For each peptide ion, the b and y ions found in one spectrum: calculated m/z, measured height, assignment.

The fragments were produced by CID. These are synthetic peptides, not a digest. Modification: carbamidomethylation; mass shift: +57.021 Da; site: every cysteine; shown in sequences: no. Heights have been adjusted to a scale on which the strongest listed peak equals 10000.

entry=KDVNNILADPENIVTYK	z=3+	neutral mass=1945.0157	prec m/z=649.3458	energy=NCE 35
#peak_mz	intensity	Ion
229.124	300	b4++
244.129	100	b2
310.176	400	y2
312.192	200	y5++
342.687	800	b6++
343.198	200	b3
369.213	100	y6++
399.229	2500	b7++
411.224	1801	y3
433.735	100	y7++
434.748	2100	b8++
457.241	500	b4
482.261	10000	y8++
492.261	2900	b9++
510.292	2000	y4
539.774	4299	y9++
571.283	800	b5
575.293	5400	y10++
605.309	600	b11++
623.376	900	y5
631.835	2000	y11++
662.331	300	b12++
684.367	6602	b6
688.377	200	y12++
718.873	1100	b13++
737.419	1500	y6
745.398	400	y13++
768.407	3799	b14++
797.452	2000	b7
802.420	400	y14++
818.931	600	b15++
851.954	400	y15++
866.462	900	y7
868.489	2000	b8
900.462	700	b16++
909.468	300	y16++
963.515	4199	y8
983.516	2600	b9
1078.542	2000	y9
1080.568	200	b10
1149.579	2000	y10

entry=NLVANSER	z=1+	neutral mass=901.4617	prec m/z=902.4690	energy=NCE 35
#peak_mz	intensity	Ion
304.162	2500	y2
327.203	10000	b3
391.194	3501	y3
398.240	2500	b4
505.237	2500	y4
512.283	2500	b5
576.274	6499	y5
599.315	3501	b6
675.342	7500	y6
728.357	7002	b7
788.426	7002	y7

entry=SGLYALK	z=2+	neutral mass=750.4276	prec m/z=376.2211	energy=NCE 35
#peak_mz	intensity	Ion
145.061	1644	b2
147.113	1096	y1
258.145	2467	b3
260.197	822	y2
304.194	1918	y5++
331.234	2055	y3
332.705	548	y6++
421.208	548	b4
492.245	685	b5
494.297	10000	y4
605.329	1233	b6
607.381	6164	y5
664.403	1781	y6

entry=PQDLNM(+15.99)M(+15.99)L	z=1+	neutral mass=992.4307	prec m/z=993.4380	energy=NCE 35
#peak_mz	intensity	Ion
341.146	3296	b3
426.173	4834	y3
454.230	5493	b4
540.216	10000	y4
568.273	7583	b5
653.300	4285	y5
715.308	6372	b6
768.327	6924	y6
862.343	8682	b7
896.385	989	y7

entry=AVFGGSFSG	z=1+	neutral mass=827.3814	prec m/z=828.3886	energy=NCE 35
#peak_mz	intensity	Ion
310.140	200	y3
318.181	100	b3
375.203	300	b4
397.172	100	y4
432.224	700	b5
454.193	400	y5
511.215	2400	y6
519.256	2400	b6
658.283	10000	y7
666.325	5400	b7
753.357	5498	b8

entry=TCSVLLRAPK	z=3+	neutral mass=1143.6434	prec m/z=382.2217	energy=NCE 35
#peak_mz	intensity	Ion
262.086	1000	b2
292.698	100	y5++
349.118	2300	b3
398.774	400	y7++
442.290	10000	y8++
451.250	200	b8++
471.304	100	y4
499.776	100	b9++
522.305	1899	y9++
584.388	100	y5
697.472	200	y6